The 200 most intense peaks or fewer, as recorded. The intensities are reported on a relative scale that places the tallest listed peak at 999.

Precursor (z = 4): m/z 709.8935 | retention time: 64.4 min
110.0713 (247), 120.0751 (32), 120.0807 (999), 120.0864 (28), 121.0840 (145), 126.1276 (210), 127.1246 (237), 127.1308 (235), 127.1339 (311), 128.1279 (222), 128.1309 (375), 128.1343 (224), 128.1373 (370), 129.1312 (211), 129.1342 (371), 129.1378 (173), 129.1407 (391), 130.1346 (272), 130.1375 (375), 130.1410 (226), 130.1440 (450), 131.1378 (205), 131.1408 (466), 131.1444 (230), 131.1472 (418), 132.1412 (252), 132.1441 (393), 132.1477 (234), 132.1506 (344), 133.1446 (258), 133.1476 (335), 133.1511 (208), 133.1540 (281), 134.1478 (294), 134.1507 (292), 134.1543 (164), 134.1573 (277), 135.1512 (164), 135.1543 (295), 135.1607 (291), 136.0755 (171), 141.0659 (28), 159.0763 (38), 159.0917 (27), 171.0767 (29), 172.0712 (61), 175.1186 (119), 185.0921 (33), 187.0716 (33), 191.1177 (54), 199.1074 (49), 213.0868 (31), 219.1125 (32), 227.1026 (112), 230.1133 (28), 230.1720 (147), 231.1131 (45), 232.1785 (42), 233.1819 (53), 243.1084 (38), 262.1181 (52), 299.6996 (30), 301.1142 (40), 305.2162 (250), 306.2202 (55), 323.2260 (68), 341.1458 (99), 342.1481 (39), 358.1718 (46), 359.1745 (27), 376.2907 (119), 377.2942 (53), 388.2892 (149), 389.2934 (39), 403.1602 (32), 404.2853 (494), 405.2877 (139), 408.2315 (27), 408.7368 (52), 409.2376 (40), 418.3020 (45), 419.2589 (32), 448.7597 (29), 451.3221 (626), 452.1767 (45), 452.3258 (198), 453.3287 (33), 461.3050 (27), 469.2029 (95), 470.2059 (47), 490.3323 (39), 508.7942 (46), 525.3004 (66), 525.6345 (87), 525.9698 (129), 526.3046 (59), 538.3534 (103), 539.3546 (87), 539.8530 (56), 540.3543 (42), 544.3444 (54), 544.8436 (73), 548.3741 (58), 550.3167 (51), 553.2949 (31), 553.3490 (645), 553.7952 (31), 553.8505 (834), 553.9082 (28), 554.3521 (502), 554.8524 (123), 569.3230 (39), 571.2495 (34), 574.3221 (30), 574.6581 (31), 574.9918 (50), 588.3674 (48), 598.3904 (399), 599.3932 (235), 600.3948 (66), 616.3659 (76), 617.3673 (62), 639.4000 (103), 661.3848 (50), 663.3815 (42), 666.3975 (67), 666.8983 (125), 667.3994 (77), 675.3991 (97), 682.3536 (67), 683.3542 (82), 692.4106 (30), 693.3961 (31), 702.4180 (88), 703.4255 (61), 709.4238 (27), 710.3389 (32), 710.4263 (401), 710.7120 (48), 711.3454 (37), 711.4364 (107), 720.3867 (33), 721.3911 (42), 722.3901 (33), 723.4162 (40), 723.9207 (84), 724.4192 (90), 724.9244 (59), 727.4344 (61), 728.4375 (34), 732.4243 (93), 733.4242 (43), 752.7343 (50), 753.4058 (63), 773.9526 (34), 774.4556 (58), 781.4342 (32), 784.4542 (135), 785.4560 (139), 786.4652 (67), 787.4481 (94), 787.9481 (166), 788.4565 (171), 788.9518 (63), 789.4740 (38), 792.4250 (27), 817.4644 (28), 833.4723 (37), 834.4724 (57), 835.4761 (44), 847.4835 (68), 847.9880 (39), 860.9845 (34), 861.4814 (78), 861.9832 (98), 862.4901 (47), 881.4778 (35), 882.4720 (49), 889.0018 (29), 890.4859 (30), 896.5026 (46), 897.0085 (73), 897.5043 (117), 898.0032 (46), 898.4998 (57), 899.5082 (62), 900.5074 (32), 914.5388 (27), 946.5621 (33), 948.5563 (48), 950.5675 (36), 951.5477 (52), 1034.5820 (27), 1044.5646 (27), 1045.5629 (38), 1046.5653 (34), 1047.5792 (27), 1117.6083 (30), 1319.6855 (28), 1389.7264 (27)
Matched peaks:
451.32	y1 +K(+304.21)
598.39	y2 +F
299.70	y2++
727.43	y3 +E
784.45	y4 +G
1045.56	y6 +FN
404.29	b1 +(+304.21)-V
616.37	b3 +PD
553.35	b5++ +GK(+304.21)
666.40	b7++ +PE
723.42	b8++ +N
787.45	b9++ +Q
860.98	b10++ +F
896.50	b11++ +A
709.42	y3-H2O
881.48	y5-NH3
544.34	b5-H2O++
376.29	a1
588.37	a3
301.11	NGE internal
341.15	PEN internal
469.20	PENQ internal
702.42	PDGK(+304.21) internal
120.08	immonium F
305.22	tag ion
126.13	reporter
127.12	reporter
127.13	reporter
127.13	reporter
128.13	reporter
128.13	reporter
128.13	reporter
128.14	reporter
129.13	reporter
129.13	reporter
129.14	reporter
129.14	reporter
130.13	reporter
130.14	reporter
130.14	reporter
130.14	reporter
131.14	reporter
131.14	reporter
131.14	reporter
131.15	reporter
132.14	reporter
132.14	reporter
132.15	reporter
132.15	reporter
133.14	reporter
133.15	reporter
133.15	reporter
133.15	reporter
134.15	reporter
134.15	reporter
134.15	reporter
134.16	reporter
135.15	reporter
135.15	reporter
135.16	reporter
121.08	immonium F isotope
306.22	tag ion isotope
342.15	PEN internal isotope
377.29	a1 isotope
405.29	b1 isotope
452.33	y1 isotope
453.33	y1 2nd isotope
470.21	PENQ internal isotope
544.84	b5-H2O++ isotope
553.85	b5++ isotope
554.35	b5++ 2nd isotope
554.85	b5++ 3rd isotope
599.39	y2 isotope
600.39	y2 2nd isotope
617.37	b3 isotope
703.43	PDGK(+304.21) internal isotope
728.44	y3 isotope
787.95	b9++ isotope
788.46	b9++ 2nd isotope
788.95	b9++ 3rd isotope
897.01	b11++ isotope
897.50	b11++ 2nd isotope
898.00	b11++ 3rd isotope
1046.57	y6 isotope
Leading candidate: (+304.21)-VPDGK(+304.21)PENQFAFNGEFK(+304.21)
How sure: 99%
Competing matches: nothing close
Monoisotopic mass: 2835.5377 Da
Cleavages seen: 12 of 16
From protein: Inorganic pyrophosphatase 2, mitochondrial (PPA2, Q9H2U2)
Location: 243-259
Taxon: Homo sapiens
Measured neutral mass: 2835.545 Da

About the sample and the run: Origin (species): Homo sapiens. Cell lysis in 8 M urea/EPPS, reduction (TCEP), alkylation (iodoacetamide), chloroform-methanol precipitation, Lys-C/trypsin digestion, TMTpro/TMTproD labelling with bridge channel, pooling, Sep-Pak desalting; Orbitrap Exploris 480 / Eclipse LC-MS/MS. Sample conditions: material: cells. Proteolysis was carried out with trypsin. Fragmented by HCD.